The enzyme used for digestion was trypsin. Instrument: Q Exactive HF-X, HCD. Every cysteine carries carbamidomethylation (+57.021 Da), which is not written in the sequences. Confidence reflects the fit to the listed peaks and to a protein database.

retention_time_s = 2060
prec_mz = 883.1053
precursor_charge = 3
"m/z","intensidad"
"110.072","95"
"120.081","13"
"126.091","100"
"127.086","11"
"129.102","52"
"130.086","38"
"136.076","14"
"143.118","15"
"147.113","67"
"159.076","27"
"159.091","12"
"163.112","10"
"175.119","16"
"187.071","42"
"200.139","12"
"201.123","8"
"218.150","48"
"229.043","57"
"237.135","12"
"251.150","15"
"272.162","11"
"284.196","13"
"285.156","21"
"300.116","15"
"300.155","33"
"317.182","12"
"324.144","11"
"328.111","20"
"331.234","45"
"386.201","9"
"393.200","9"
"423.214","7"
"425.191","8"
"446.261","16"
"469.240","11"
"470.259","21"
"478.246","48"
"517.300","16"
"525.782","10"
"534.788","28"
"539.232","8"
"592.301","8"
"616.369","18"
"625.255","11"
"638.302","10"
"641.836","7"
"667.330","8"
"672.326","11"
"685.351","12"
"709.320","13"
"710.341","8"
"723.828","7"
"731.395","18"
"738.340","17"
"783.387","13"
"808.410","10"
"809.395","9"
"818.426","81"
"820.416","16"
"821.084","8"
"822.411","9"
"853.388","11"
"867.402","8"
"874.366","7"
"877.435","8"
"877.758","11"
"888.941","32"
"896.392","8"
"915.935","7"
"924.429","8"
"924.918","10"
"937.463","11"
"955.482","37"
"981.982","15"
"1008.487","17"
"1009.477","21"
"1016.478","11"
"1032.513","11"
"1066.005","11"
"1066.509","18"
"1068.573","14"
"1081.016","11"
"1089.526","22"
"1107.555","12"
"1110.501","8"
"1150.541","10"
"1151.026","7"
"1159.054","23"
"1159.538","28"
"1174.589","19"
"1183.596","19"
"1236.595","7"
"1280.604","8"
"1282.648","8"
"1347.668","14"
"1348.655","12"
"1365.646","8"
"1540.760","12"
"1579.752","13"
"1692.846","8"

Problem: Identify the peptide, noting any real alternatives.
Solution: DAIK(+42.01)NTWHVEEVDLHSDVADLAK
Probability correct: 0.99

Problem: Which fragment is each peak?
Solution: 110.072 is imm. H, 126.091 is imm. K(ac)-NH3, 129.102 is y1-H2O, 130.086 is y1-NH3, 143.118 is imm. K(ac), 147.113 is y1, 159.076 is a2, 159.091 is imm. W, 187.071 is b2, 200.139 is y2-H2O, 201.123 is y2-NH3, 218.150 is y2, 237.135 is int. HV, 251.150 is int. LH, 272.162 is a3, 284.196 is int. IK(+42.01), 285.156 is int. K(+42.01)N, 300.155 is b3, 324.144 is int. WH, 331.234 is y3, 386.201 is int. K(+42.01)NT, 423.214 is int. WHV, 425.191 is int. TWH, 446.261 is y4, 469.240 is y9-H2O^2, 470.259 is b4, 478.246 is y9^2, 517.300 is y5, 525.782 is y10-H2O^2, 534.788 is y10^2, 539.232 is int. NTWH, 592.301 is y11^2, 616.369 is y6, 641.836 is y12^2, 685.351 is b6, 731.395 is y7, 783.387 is y20^3, 818.426 is y8, 820.416 is y15^2, 821.084 is y21^3, 877.435 is precursor-NH3^3, 888.941 is y16^2, 937.463 is y9-H2O, 955.482 is y9, 981.982 is y17^2, 1008.487 is b8, 1016.478 is b17^2, 1032.513 is y18^2, 1066.005 is b18^2, 1066.509 is b18^2 13C, 1068.573 is y10, 1081.016 is y19-NH3^2, 1089.526 is y19^2, 1107.555 is b9, 1150.541 is b20-NH3^2, 1159.054 is b20^2, 1174.589 is y20^2, 1183.596 is y11, 1236.595 is b10, 1282.648 is y12, 1365.646 is b11, 1540.760 is y14, 1579.752 is b13